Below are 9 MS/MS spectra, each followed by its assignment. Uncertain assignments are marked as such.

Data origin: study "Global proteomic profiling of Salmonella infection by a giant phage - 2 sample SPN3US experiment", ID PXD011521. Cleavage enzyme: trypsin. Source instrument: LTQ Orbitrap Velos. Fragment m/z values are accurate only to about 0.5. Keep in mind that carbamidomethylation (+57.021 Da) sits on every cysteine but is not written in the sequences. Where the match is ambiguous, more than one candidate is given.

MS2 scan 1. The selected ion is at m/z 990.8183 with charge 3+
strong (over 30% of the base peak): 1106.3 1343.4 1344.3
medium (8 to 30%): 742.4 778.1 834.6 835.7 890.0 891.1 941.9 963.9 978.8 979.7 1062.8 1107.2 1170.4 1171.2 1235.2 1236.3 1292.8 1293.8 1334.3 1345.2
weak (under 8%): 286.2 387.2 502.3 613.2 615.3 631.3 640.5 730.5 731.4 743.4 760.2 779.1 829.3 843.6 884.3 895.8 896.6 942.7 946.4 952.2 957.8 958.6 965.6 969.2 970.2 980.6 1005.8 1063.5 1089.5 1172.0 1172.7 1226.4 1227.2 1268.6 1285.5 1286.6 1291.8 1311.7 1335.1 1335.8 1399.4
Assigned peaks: 615.3 y5 | 730.5 y6 +D | 843.6 y7 +L | 640.5 y11²⁺ | 778.1 y14²⁺ +AGM[Oxidation] | 834.6 y15²⁺ +I | 941.9 y17²⁺ +TI | 1005.8 y18²⁺ +Q | 1062.8 y19²⁺ +N | 1106.3 y20²⁺ +S | 1292.8 y23²⁺ +DEE | 1343.4 y24²⁺ +T | 286.2 b2 +VW | 387.2 b3 +T | 631.3 b5 +DE | 760.2 b6 +E | 1089.5 b9 +SNQ | 1291.8 b23²⁺ | 1334.3 y24-H2O²⁺ | 613.2 b5-H2O | 829.3 b7-H2O | 1285.5 b11-H2O | 742.4 y13²⁺ or b6-H2O | 1170.4 y21²⁺ or b21-NH3²⁺ | 1235.2 b22²⁺ or y22²⁺
Top candidate: VWTDEESNQTIIAGM[Oxidation]GELHLDIIVDR
How sure: 99%
Theoretical neutral mass: 2969.4441 Da | Bond coverage: 14 of 25

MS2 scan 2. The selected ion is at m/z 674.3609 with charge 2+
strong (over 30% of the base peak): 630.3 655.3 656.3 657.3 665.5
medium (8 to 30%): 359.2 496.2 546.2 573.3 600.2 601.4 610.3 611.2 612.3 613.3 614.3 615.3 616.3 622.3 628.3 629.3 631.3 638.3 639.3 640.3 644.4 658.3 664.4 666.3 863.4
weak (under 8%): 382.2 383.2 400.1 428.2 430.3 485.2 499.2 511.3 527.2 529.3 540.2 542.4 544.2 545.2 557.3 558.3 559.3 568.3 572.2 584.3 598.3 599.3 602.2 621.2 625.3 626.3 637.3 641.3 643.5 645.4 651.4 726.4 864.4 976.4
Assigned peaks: 496.2 y4 | 625.3 y5 +E | 726.4 y6 +T | 863.4 y7 +H | 976.4 y8 +L | 610.3 y10²⁺ +NE | 485.2 b4 | 622.3 b5 +H | 665.5 parent-H2O²⁺ | 864.4 y7 isotope
Top candidate: KNELHTELHAR
How sure: 90%
Theoretical neutral mass: 1346.7055 Da | Bond coverage: 6 of 10

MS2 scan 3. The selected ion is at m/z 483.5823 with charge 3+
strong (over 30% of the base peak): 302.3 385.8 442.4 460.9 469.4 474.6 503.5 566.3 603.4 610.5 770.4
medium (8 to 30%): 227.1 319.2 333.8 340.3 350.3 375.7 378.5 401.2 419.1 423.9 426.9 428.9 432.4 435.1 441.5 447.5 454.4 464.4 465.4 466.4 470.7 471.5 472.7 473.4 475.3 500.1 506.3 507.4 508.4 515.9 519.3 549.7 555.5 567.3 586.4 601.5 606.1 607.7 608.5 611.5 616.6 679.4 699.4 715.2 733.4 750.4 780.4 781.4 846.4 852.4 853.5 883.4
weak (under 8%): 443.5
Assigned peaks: 419.1 y3 +DER | 566.3 y4 +F | 679.4 y5 +L | 750.4 y6 +A | 375.7 y6²⁺ | 432.4 y7²⁺ +L | 586.4 b6 | 699.4 b7 +L | 350.3 b7²⁺ | 770.4 b8 +A | 385.8 b8²⁺ | 883.4 b9 +L | 442.4 b9²⁺ | 515.9 b10²⁺ +F | 401.2 y3-H2O | 567.3 y4 isotope
Top candidate: SQAADILALFDER
How sure: 99%
Theoretical neutral mass: 1447.7307 Da | Bond coverage: 5 of 12

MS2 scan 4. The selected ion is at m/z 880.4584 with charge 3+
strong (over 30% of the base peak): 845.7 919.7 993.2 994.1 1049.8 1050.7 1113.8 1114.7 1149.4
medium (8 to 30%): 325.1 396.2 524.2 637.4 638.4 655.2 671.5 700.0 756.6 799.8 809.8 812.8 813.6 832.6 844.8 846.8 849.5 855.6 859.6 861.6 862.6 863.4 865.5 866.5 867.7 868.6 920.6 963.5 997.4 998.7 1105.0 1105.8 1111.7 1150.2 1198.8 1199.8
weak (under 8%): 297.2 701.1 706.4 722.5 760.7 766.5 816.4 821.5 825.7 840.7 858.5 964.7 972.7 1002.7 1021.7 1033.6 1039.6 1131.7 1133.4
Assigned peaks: 832.6 y7 | 1002.7 y9 +GL | 671.5 y12²⁺ +DSH | 700.0 y13²⁺ +G | 756.6 y14²⁺ +L | 812.8 y15²⁺ +L | 862.6 y16²⁺ +V | 919.7 y17²⁺ +N | 993.2 y18²⁺ +F | 1049.8 y19²⁺ +L | 1113.8 y20²⁺ +Q | 1149.4 y21²⁺ +A | 766.5 y21³⁺ | 1198.8 y22²⁺ +V | 799.8 y22³⁺ | 655.2 b6 | 1133.4 b21²⁺ | 325.1 b3-H2O | 396.2 b4-H2O | 524.2 b5-H2O | 637.4 b6-H2O | 997.4 b9-H2O | 1111.7 b10-NH3
Top candidate: ENVAQLFNVLLGDSHGLNIETLDK
How sure: 99%
Theoretical neutral mass: 2638.3602 Da | Bond coverage: 14 of 23

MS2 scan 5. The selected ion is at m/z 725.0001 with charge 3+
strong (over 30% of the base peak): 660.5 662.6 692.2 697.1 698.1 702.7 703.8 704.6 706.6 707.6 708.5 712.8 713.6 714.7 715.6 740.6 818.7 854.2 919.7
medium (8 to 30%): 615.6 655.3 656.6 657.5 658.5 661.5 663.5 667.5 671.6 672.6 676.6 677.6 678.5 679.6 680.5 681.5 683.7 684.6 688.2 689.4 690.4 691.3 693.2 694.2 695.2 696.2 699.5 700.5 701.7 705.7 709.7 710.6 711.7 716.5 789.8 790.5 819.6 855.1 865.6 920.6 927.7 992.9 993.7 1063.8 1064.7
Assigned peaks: 655.3 y5 | 615.6 y10²⁺ | 697.1 y11²⁺ +Y | 740.6 y12²⁺ +S | 818.7 y14²⁺ +GV | 854.2 y15²⁺ +A | 919.7 y16²⁺ +M | 992.9 y17²⁺ +M[Oxidation] | 662.6 y17³⁺ | 694.2 b7
Top candidate: STM[Oxidation]MAGVSYAHHTQYGFLR
How sure: 60%
Other possibilities: STMM[Oxidation]AGVSYAHHTQYGFLR 40%

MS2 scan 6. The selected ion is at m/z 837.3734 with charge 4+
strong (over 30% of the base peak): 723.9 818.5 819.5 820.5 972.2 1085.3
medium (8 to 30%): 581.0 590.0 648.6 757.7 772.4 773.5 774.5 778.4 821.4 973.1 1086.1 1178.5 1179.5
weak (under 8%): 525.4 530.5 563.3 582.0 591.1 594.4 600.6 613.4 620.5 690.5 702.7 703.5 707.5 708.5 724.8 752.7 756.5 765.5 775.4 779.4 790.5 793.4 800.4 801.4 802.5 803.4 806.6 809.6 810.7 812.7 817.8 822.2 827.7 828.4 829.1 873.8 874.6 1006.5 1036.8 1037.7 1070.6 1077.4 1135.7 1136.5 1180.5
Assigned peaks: 972.2 y17²⁺ | 648.6 y17³⁺ | 1085.3 y19²⁺ +PE | 723.9 y19³⁺ | 757.7 y20³⁺ +T | 1006.5 b8 | 1077.4 b9 +A | 1178.5 b10 +T | 590.0 b10²⁺ | 1179.5 b10 isotope
Top candidate: M[Oxidation]AEENKWTATPEPVEDTSDYHVTTSQHAR
How sure: 90%
Theoretical neutral mass: 3345.4844 Da | Bond coverage: 4 of 28

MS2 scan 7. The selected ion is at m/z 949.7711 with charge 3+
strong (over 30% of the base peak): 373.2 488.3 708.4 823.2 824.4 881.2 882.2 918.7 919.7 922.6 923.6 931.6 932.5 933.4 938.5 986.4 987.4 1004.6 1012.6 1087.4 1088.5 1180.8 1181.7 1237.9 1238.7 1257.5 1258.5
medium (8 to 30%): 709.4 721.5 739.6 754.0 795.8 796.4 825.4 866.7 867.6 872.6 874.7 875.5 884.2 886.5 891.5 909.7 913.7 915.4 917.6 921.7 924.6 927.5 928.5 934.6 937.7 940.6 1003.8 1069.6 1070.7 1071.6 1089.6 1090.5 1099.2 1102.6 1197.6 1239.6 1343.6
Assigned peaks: 373.2 y3 +PTR | 488.3 y4 +D | 708.4 y6 +GY | 823.2 y7 +D | 986.4 y8 +Y | 1087.4 y9 +T | 1257.5 y11 +GL | 721.5 y13²⁺ +LA | 915.4 y16²⁺ +WSD | 795.8 b14²⁺ | 881.2 b16²⁺ +GL | 931.6 b17²⁺ +T | 1070.7 b19²⁺ +YD | 1099.2 b20²⁺ +G | 1180.8 b21²⁺ +Y | 1237.9 b22²⁺ +D | 922.6 b17-H2O²⁺ | 709.4 y6 isotope | 987.4 y8 isotope | 1088.5 y9 isotope | 1258.5 y11 isotope
Top candidate: YSSSELIHTWSDLAGLTYDGYDPTR
How sure: 99%
Theoretical neutral mass: 2846.3035 Da | Bond coverage: 10 of 24

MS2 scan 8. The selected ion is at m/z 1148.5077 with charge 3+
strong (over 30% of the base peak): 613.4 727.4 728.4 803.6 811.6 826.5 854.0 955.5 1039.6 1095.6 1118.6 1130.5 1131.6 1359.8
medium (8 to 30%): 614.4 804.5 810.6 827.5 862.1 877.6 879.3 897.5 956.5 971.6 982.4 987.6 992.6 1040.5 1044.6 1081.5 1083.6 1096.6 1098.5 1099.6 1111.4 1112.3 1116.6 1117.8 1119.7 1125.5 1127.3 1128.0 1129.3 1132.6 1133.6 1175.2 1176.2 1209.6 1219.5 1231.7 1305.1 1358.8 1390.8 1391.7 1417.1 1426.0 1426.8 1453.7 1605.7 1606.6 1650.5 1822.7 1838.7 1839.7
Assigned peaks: 613.4 y5 | 727.4 y6 +N | 826.5 y7 +V | 955.5 y8 +E | 1118.6 y9 +Y | 1219.5 y10 +T | 1605.7 y13 +PCE | 803.6 y13²⁺ | 854.0 y14²⁺ +T | 897.5 y15²⁺ +S | 1044.6 y17²⁺ +M[Oxidation]F | 1175.2 y19²⁺ +NM[Oxidation] | 1231.7 y20²⁺ +L | 1305.1 y21²⁺ +F | 1390.8 y23²⁺ +GN | 982.4 b9 | 1095.6 b10 +L | 1209.6 b11 +N | 1838.7 b16 | 1417.1 y24-H2O²⁺ | 1039.6 b18-H2O²⁺ | 614.4 y5 isotope | 728.4 y6 isotope | 827.5 y7 isotope | 956.5 y8 isotope | 1096.6 b10 isotope | 1119.7 y9 isotope | 1606.6 y13 isotope | 1839.7 b16 isotope
Top candidate: NDLSYAGNFLNM[Oxidation]M[Oxidation]FSTPCETYEVNPVLER
How sure: 99%
Theoretical neutral mass: 3442.5156 Da | Bond coverage: 15 of 28

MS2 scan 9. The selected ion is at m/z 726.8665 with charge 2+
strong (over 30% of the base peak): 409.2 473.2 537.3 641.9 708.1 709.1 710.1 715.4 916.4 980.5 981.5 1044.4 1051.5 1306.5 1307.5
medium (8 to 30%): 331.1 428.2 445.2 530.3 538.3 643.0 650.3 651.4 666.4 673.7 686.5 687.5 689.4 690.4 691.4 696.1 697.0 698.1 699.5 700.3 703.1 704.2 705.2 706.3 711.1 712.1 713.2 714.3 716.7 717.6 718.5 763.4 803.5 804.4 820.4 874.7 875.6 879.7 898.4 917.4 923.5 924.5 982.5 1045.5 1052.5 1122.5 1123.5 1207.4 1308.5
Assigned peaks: 409.2 y3 +YVK | 537.3 y4 +Q | 650.3 y5 +L | 763.4 y6 +L | 923.5 y7 +C | 980.5 y8 +G | 1051.5 y9 +A | 1122.5 y10 +A | 641.9 y11²⁺ +C | 331.1 b3 +GLC | 473.2 b5 +AA | 530.3 b6 +G | 916.4 b9 +CLL | 1044.4 b10 +Q | 1207.4 b11 +Y | 1306.5 b12 +V | 898.4 b9-H2O | 445.2 a5 | 538.3 y4 isotope | 651.4 y5 isotope | 917.4 b9 isotope | 924.5 y7 isotope | 981.5 y8 isotope | 1045.5 b10 isotope | 1052.5 y9 isotope | 1123.5 y10 isotope | 1307.5 b12 isotope
Top candidate: GLCAAGCLLQYVK
How sure: 99%
Theoretical neutral mass: 1451.7265 Da | Bond coverage: 11 of 12